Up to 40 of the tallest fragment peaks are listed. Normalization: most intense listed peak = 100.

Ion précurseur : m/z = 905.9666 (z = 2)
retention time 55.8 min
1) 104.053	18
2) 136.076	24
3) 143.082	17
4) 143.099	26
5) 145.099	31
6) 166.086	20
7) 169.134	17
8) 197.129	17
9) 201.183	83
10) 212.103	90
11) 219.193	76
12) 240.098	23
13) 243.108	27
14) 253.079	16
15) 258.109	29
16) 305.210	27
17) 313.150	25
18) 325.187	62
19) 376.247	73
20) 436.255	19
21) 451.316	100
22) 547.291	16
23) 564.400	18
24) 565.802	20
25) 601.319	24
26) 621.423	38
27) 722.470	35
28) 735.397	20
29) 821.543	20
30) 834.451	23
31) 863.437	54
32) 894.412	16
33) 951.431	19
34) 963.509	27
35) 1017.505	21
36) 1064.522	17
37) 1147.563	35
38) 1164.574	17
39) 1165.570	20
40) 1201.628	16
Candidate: (+304.21)-MAEEEGLTVPNLFG (leaning)
Peak assignments: b8-H2O (1147.563), intact tag (305.210), b8 (1165.570), b6 (951.431), b1 (436.255), immonium M (104.053), b7 (1064.522), y5 (547.291), b5 (894.412)

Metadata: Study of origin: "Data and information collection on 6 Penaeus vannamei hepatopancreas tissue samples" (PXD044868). The specimen is from Penaeus vannamei. Conditions of this sample: material: hepatopancreas; treatment: white spot syndrome virus infection; time: 12 h post infection. Digestion protease: trypsin. For these measurements the instrument was Q Exactive HF.